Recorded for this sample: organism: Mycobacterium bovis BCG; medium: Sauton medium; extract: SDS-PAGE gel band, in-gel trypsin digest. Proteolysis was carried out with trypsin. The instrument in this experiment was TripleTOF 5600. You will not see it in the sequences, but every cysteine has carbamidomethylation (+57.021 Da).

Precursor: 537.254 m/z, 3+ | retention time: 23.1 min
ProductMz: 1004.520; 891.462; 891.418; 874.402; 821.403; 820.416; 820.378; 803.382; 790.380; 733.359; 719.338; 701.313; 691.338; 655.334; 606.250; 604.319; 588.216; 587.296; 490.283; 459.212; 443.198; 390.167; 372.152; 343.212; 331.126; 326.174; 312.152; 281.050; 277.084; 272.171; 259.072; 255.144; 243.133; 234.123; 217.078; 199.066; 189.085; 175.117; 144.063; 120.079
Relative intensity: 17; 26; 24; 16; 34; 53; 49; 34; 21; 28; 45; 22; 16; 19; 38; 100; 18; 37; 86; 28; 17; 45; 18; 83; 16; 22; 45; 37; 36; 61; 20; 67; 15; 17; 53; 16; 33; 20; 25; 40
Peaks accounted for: 175.117 (y1 +R), 272.171 (y2 +P), 343.212 (y3 +A), 490.283 (y4 +F), 604.319 (y5 +N), 733.359 (y6 +E), 820.378 (y7 +S), 891.418 (y8 +A), 1004.520 (y9 +I), 217.078 (b2 +DT), 459.212 (b4 +LE), 606.250 (b5 +M[+15.9949]), 719.338 (b6 +I), 790.380 (b7 +A), 255.144 (y2-NH3), 587.296 (y5-NH3), 803.382 (y7-NH3), 874.402 (y8-NH3), 312.152 (b3-H2O), 655.334 (b6-CH4SO), 701.313 (b6-H2O), 189.085 (a2), 691.338 (a6), 243.133 (internal LE), 277.084 (internal EM[+15.9949]), 331.126 (internal SEN), 390.167 (internal LEM[+15.9949]), 120.079 (imm F)
Hits:
- DTLEM[+15.9949]IASENFAPR (prob. 99%)
Modified residues: oxidation on M5
Calculated monoisotopic mass: 1608.7454 Da
Share of listed intensity explained: 78%
Backbone bonds with an ion: 11 of 13
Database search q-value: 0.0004